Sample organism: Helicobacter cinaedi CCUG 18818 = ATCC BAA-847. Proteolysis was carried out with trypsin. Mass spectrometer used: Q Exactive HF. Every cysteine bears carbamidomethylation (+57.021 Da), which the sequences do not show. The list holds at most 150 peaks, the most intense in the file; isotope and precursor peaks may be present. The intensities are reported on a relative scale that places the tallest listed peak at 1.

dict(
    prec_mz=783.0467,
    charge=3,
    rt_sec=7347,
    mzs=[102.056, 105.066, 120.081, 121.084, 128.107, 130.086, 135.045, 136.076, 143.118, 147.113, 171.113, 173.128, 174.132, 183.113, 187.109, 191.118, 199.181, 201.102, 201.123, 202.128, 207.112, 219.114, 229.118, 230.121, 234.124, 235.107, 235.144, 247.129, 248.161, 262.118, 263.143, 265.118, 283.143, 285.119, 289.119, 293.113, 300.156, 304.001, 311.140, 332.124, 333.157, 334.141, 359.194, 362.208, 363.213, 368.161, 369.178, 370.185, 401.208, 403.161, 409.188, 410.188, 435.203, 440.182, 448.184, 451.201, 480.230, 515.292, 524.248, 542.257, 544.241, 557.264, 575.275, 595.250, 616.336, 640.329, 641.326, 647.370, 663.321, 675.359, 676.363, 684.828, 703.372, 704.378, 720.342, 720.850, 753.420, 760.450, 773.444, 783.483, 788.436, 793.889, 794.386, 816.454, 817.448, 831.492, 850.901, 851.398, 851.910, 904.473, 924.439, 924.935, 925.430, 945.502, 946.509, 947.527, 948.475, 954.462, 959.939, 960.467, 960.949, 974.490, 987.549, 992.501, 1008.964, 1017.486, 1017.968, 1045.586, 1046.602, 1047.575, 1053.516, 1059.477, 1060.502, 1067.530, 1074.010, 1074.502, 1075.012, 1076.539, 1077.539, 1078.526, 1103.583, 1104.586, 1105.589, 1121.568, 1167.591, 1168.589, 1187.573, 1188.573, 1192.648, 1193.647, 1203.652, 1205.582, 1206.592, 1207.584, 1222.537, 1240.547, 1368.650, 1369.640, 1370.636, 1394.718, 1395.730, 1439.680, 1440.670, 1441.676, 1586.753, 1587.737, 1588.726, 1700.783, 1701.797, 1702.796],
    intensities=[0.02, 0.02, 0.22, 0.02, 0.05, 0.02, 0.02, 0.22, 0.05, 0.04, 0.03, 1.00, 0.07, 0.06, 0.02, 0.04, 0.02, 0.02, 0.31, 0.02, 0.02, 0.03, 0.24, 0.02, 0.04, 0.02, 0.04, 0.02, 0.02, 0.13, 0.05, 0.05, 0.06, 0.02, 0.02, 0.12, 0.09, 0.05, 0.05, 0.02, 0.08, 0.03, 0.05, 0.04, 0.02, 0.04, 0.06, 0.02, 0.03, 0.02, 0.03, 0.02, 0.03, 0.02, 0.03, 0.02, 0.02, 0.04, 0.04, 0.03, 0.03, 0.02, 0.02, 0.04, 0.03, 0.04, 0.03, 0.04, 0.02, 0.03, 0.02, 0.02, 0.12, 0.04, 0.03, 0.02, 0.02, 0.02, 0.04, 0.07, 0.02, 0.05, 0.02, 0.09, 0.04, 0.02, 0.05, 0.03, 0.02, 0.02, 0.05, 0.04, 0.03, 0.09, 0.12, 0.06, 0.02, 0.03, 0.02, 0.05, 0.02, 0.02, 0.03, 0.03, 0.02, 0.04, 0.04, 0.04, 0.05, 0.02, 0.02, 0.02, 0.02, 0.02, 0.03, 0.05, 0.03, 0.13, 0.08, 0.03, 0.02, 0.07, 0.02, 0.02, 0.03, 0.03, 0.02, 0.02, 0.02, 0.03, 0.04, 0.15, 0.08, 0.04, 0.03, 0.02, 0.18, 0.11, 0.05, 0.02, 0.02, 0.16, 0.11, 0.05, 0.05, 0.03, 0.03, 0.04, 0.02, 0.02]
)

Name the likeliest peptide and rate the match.
1. SILDAFNFAYEMELSTRPDK (confidence 0.99)

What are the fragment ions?
E immonium 102.056, F immonium 120.081, F immonium isotope 121.084, y1-NH3 130.086, Y immonium 136.076, y1 147.113, a2 173.128, a2 isotope 174.132, b2-H2O 183.113, internal-AF-CO 191.118, b2 201.123, b2 isotope 202.128, internal-AY-CO 207.112, internal-AF 219.114, internal-LD 229.118, internal-LD isotope 230.121, internal-FN-CO 234.124, internal-AY 235.107, internal-FN 262.118, internal-YE-CO 265.118, internal-YE 293.113, y5-NH3++ 300.156, internal-AFN 333.157, internal-DAF 334.141, y3 359.194, internal-FNF 409.188, internal-DAFN 448.184, y4 515.292, y5 616.336, y11++ 684.828, y6 703.372, y6 isotope 704.378, y12++ 720.342, y13++ 793.889, y13++ isotope 794.386, y7 816.454, y14++ 850.901, y14++ isotope 851.398, y15++ 924.439, y15++ isotope 924.935, y15++ 2nd isotope 925.430, y8 945.502, y17-NH3++ 1008.964, y18++ 1074.010, y9 1076.539, y9 isotope 1077.539, y10-H2O 1187.573, y10-H2O isotope 1188.573, y10 1205.582, y10 isotope 1206.592, y11 1368.650, y12 1439.680, y13 1586.753, y14 1700.783, y14 isotope 1701.797, y14 2nd isotope 1702.796